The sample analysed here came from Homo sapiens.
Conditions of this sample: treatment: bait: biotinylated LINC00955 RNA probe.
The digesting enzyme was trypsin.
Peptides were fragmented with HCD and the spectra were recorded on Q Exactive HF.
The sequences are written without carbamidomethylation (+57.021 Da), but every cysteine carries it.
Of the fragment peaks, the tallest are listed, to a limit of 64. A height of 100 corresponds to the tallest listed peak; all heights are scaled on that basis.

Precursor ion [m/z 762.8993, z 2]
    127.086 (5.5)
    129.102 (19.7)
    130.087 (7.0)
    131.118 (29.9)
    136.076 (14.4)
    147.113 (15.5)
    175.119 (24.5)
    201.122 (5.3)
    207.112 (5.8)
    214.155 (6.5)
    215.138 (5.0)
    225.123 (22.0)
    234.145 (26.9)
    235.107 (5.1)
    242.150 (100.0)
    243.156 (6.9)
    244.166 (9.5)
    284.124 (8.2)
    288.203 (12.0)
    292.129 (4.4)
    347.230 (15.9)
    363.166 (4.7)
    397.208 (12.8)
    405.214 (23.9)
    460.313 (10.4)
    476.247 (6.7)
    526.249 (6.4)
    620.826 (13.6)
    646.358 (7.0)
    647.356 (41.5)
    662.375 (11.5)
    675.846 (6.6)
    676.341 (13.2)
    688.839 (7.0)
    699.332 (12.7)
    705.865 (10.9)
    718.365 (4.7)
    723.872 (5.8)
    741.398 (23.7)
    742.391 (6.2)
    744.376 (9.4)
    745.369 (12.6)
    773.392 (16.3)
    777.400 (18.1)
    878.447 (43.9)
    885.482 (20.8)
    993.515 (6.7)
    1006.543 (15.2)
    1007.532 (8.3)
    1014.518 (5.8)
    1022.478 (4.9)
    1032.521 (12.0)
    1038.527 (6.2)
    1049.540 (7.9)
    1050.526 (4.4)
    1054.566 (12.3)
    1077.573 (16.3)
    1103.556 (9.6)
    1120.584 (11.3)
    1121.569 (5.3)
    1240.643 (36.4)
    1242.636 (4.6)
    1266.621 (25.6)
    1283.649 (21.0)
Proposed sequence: IQYAK(carb)TDSDIISK - good
Modifications: carbamylation on K5; Formula: C66H109N17O24; Backbone bonds with an ion: 10 of 12; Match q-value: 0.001; Source protein: U2 small nuclear ribonucleoprotein B'' (SNRPB2, P08579); Organism: Homo sapiens; Measured neutral mass: 1523.784 Da; Order taken from the database: I1-Q2, S8-D9
Explained peaks: y1-H2O at 129.102, y1-NH3 at 130.087, Y immonium at 136.076, y1 at 147.113, int. IS at 201.122, int. YA-CO at 207.112, a2 at 214.155, b2-NH3 at 225.123, y2 at 234.145, int. YA at 235.107, b2 at 242.150, int. QY at 292.129, y3 at 347.230, int. QYA at 363.166, b3 at 405.214, y4 at 460.313, b4 at 476.247, b5 at 647.356, y6 at 662.375, y7 at 777.400, y8 at 878.447, y9-NH3 at 1032.521, y9 at 1049.540, y10-NH3 at 1103.556, y10 at 1120.584, y11-NH3 at 1266.621, y11 at 1283.649